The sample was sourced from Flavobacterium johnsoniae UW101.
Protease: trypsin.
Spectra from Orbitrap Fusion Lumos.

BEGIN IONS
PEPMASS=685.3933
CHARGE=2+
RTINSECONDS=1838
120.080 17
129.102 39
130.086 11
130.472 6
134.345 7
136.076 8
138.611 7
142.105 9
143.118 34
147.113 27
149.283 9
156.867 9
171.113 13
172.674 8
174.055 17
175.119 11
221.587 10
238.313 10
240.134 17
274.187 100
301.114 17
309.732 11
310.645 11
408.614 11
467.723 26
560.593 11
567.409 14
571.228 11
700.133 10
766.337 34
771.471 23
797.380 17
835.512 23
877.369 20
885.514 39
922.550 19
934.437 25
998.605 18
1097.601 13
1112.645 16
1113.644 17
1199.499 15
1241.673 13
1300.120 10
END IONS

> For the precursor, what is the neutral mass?
The neutral mass is 1368.772 Da, from (m/z − 1.00728) × 2.

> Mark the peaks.
y_1 (175.12); b_2-H2O (240.13); y_2 (274.19); y_7 (771.47); y_8 (885.51); y_9 (998.61); y_10 (1112.65); y_10 isotope (1113.64); y_11 (1241.67)

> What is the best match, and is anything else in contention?
KENINGIVLDVR (prob. 0.99)